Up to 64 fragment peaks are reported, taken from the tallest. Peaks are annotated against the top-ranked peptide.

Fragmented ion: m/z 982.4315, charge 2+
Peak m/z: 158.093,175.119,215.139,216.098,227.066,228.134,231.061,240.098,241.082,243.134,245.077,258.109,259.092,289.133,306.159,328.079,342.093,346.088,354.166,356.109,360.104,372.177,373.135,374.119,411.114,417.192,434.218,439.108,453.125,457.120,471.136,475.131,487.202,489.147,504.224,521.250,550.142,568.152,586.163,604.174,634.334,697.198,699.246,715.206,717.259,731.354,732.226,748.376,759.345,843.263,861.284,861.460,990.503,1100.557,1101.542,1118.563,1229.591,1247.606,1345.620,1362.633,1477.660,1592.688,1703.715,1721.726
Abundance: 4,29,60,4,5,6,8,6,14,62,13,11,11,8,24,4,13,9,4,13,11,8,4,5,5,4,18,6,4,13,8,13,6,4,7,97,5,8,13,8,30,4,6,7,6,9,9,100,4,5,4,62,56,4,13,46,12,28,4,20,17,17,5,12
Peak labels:
175.119  y1
306.159  y2
434.218  y3
521.250  y4
634.334  y5
748.376  y6
861.460  y7
990.503  y8
1118.563  y9
1247.606  y10
1362.633  y11
1477.660  y12
1592.688  y13
1721.726  y14
243.134  b2
372.177  b3
487.202  b4
717.259  b6
158.093  y1-NH3
289.133  y2-NH3
417.192  y3-NH3
504.224  y4-NH3
731.354  y6-NH3
1100.557  y9-H2O
1101.542  y9-NH3
1229.591  y10-H2O
1703.715  y14-H2O
354.166  b3-H2O
699.246  b6-H2O
215.139  a2
216.098  int. SQ
227.066  int. ED-H2O
228.134  int. IN
231.061  int. DD
240.098  int. EQ-H2O
241.082  int. EE-H2O
245.077  int. ED
258.109  int. EQ
259.092  int. EE
342.093  int. EDD-H2O
346.088  int. DDD
356.109  int. EED-H2O
360.104  int. EDD
373.135  int. DEQ
374.119  int. EED
475.131  int. EDDD
489.147  int. EEDD
Best candidate: IEEDDDEQEINISQMR
Conf.: secure
Elemental formula: C78H126N22O35S
Monoisotopic mass: 1962.8477 Da
Intensity explained: 89%
Bond coverage: 14 of 15
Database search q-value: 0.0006
Neutral mass: 1962.848 Da
Order not shown by the fragments: I1-E2

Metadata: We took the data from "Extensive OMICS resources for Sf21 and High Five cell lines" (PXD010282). Species in the dataset: Spodoptera frugiperda and Trichoplusia ni. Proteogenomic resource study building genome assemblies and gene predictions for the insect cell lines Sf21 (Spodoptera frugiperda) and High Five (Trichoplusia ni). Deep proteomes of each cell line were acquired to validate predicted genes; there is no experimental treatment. Sample details: strain: Sf21; material: cells; extract: tryptic peptides, high pH reversed-phase prefractionated; method: MaxQuant Andromeda peak list, HCD FTMS. Digestion was done with trypsin. Processing: isotope clusters collapsed and converted to charge 1; other peaks left as measured.